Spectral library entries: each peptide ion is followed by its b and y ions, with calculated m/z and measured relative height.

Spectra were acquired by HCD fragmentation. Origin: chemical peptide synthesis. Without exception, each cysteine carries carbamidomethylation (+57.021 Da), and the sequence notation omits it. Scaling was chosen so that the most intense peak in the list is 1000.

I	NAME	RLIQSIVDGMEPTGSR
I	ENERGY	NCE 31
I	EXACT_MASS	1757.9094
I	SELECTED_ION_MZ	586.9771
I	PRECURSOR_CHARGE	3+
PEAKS
175.119|119 <y1>;
256.171|32 <b4(2+)>;
259.140|170 <y5(2+)>;
299.687|26 <b5(2+)>;
319.172|43 <y3>;
383.277|34 <b3>;
420.220|92 <y4>;
511.335|87 <b4>;
517.273|1000 <y5>;
598.367|338 <b5>;
646.315|307 <y6>;
711.451|451 <b6>;
777.356|104 <y7>;
810.520|135 <b7>;
834.377|245 <y8>;
925.547|137 <b8>;
949.404|381 <y9>;
982.568|376 <b9>;
1048.473|168 <y10>;
1113.609|93 <b10>;
1242.651|35 <b11>

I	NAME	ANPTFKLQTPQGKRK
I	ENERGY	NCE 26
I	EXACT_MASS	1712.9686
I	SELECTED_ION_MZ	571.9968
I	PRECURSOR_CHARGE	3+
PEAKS
147.113|457 <y1>;
186.087|367 <b2>;
357.224|122 <y6(2+)>;
407.748|26 <y7(2+)>;
471.778|21 <y8(2+)>;
488.330|41 <y4>;
528.320|191 <y9(2+)>;
592.367|60 <y10(2+)>;
665.901|142 <y11(2+)>;
713.442|83 <y6>;
716.425|101 <y12(2+)>;
764.952|1000 <y13(2+)>;
1055.632|21 <y9>

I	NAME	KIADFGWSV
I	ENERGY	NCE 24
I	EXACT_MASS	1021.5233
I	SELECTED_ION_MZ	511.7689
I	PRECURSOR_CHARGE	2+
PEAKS
118.086|331 <y1>;
205.118|981 <y2>;
242.186|29 <b2>;
313.223|73 <b3>;
316.674|11 <b6(2+)>;
391.198|34 <y3>;
409.713|108 <b7(2+)>;
428.250|106 <b4>;
448.219|31 <y4>;
453.229|114 <b8(2+)>;
575.319|98 <b5>;
595.287|52 <y5>;
632.340|190 <b6>;
710.314|22 <y6>;
781.352|21 <y7>;
818.420|1000 <b7>;
894.436|7 <y8>;
905.452|548 <b8>

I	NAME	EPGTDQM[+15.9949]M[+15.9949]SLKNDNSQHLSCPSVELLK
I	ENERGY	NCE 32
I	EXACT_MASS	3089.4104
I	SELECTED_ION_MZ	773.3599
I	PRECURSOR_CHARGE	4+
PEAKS
147.113|920 <y1>;
227.103|263 <b2>;
260.197|589 <y2>;
284.124|98 <b3>;
373.281|339 <y3>;
393.242|168 <y7(2+)>;
502.324|224 <y4>;
641.845|379 <y11(2+)>;
656.998|137 <y17(3+)>;
749.390|133 <y13(2+)>;
785.477|665 <y7>;
806.412|256 <y14(2+)>;
864.414|305 <y22(3+)>;
902.756|329 <y23(3+)>;
920.947|290 <y16(2+)>;
945.507|372 <y8>;
955.446|354 <y25(3+)>;
1032.539|1000 <y9>;
1145.623|465 <y10>;
1282.682|170 <y11>